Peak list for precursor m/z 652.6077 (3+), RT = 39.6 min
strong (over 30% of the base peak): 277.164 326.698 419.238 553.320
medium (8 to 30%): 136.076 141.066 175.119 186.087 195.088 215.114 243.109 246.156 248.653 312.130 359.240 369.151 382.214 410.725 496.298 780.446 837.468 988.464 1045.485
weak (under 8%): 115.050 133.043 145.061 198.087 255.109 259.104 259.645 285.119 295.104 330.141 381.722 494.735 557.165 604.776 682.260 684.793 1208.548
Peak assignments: 115.050 (b2), 133.043 (imm(C(cam))), 136.076 (imm(Y)), 145.061 (internal-GS), 175.119 (y1), 186.087 (b3), 195.088 (internal-GH), 215.114 (a4), 243.109 (b4), 246.156 (y2), 248.653 (y4^2), 259.104 (internal-GSGG), 277.164 (y5^2), 312.130 (b5-H2O), 326.698 (y6^2), 330.141 (b5), 359.240 (y3), 369.151 (b6-H2O), 382.214 (y7-NH3^2), 410.725 (y8-NH3^2), 419.238 (y8^2), 494.735 (y9^2), 496.298 (y4), 553.320 (y5), 604.776 (y11^2), 684.793 (y12^2), 780.446 (y7), 837.468 (y8), 988.464 (y9), 1045.485 (y10), 1208.548 (y11)
Candidate: GGAGSGGGSC[Carbamidomethyl]YGC[Trioxidation]GQVGHLAR (confidence 90%)
PTMs: carbamidomethylation on C10 and trioxidation on C13
Theoretical neutral mass: 1954.8010 Da
Bonds covered: 16 of 20
From protein: Zinc knuckle domain protein (A0A0F7SHP6)

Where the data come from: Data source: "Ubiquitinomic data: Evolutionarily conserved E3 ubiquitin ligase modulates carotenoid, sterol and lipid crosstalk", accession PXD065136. The sample was obtained from Phaffia rhodozyma. Recorded for this sample: strain: CBS 6938; genotype: wild type; material: cells; time: 12 h culture; extract: K-ε-GG ubiquitin remnant peptide enrichment. The peptides come from proteins digested with trypsin. The measurements used Q Exactive HF-X as the mass spectrometer and HCD for fragmentation.